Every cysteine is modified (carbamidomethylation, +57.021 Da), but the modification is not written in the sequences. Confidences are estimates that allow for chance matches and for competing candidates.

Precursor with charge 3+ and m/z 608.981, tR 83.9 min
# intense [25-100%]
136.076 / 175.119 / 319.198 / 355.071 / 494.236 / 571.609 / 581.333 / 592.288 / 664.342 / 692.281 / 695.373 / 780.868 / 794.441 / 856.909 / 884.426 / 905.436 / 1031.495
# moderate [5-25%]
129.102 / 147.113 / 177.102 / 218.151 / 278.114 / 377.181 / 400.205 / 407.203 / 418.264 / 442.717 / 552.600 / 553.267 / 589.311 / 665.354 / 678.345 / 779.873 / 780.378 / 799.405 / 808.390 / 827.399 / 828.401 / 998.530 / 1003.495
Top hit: [Acetyl]-VAGHSLGYGFVNYVTAK - 80%
Peak annotations:
y1 147.113
y2 218.151
y3 319.198
y4 418.264
y5 581.333
y6 695.373
y7 794.441
y9 998.530
b4 407.203
b5 494.236
b7 664.342
b8 827.399
b9 884.426
b9^2 442.717
b10 1031.495
y1-18 129.102
y6-17 678.345
b6-18 589.311
a8 799.405
a10 1003.495
internal NY 278.114
internal VNY 377.181
imm(Y) 136.076
b8 isotope 828.401

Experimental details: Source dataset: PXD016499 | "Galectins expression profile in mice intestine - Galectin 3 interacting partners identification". Sample origin: Mus musculus. Enzyme: trypsin. Tandem mass spectra were obtained by HCD.